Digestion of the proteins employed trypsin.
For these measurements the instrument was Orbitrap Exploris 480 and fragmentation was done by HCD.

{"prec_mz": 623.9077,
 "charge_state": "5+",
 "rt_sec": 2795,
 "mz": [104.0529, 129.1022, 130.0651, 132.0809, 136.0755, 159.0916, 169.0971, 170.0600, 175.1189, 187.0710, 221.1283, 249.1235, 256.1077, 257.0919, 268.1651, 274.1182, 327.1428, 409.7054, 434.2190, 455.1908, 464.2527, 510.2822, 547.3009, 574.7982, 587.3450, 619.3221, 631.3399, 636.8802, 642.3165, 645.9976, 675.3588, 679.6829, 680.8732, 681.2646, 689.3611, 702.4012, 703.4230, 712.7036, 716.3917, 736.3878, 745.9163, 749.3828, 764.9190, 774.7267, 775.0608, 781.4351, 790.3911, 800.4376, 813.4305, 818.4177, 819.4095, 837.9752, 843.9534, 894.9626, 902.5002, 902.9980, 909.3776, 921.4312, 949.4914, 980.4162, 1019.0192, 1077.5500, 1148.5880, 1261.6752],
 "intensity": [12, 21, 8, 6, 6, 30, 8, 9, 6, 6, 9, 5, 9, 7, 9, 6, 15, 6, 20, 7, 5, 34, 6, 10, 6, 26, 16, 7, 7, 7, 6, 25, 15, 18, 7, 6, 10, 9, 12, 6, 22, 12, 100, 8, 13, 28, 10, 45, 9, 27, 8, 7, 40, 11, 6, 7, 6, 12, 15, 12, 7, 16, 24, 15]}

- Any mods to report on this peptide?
  Nope.

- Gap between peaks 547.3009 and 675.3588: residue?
  The separation is 128.0579, consistent with glutamine (Q) at residue mass 128.0586.

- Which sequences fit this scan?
  #1 MPHGEELDAVTFYKTLYAKMDQLGMAR: 99%

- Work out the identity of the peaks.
  175.1189: y1
434.2190: y4
547.3009: y5
675.3588: y6
790.3911: y7
921.4312: y8
642.3165: y11 2+
749.3828: y13 2+
813.4305: y14 2+
894.9626: y15 2+
645.9976: y16 3+
1019.0192: y17 2+
679.6829: y17 3+
712.7036: y18 3+
736.3878: y19 3+
774.7267: y20 3+
681.2646: b6
909.3776: b8
455.1908: b8 2+
980.4162: b9
104.0529: imm(M)
136.0755: imm(Y)
775.0608: y20 3+ 13C

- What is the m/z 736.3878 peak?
  Assignment for m/z 736.3878: y19 3+, i.e. the last 19 residues (AVTFYKTLYAKMDQLGMAR), charge 3+.

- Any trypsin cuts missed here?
  2, C-terminal to K14 and K19.

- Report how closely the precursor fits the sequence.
  The error is +1.4 ppm relative to the theoretical m/z of 623.9068.